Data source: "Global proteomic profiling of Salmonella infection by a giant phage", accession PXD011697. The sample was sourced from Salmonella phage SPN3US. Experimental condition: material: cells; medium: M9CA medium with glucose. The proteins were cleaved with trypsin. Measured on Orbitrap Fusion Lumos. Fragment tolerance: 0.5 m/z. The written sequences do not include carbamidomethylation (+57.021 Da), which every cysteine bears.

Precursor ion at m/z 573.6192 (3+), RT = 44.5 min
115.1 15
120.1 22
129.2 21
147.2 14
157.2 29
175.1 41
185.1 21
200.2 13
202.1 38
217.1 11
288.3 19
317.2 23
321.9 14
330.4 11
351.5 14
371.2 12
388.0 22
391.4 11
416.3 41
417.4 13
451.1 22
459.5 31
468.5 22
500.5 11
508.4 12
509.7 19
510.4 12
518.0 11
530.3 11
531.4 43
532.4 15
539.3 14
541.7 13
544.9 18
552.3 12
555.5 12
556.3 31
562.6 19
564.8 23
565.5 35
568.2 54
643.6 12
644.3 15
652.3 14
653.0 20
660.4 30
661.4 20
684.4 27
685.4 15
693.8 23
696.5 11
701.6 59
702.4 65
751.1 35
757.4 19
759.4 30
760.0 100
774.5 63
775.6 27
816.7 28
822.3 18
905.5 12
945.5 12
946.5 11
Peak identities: Imm-F (120.1); y1-H2O (157.2); y1 (175.1); b2-NH3 (185.1); b2 (202.1); y2 (288.3); b3 (317.2); y6++ (388.0); y3 (416.3); y3 13C (417.4); b9++ (530.3); y4 (531.4); y4 13C (532.4); b11++ or y10++ (652.3); y5 (660.4); b6-NH3 (684.4); b6-NH3 13C (685.4); y6-NH3 (757.4); y12++ (759.4); y6 (774.5); y6 13C (775.6); y13++ (816.7); b8 (945.5)
Ranked matches:
1. SNDVREPFNEDKLR, 99%
Monoisotopic mass: 1717.8384 Da
Share of listed intensity explained: 40%
Cleavages seen: 9 of 13
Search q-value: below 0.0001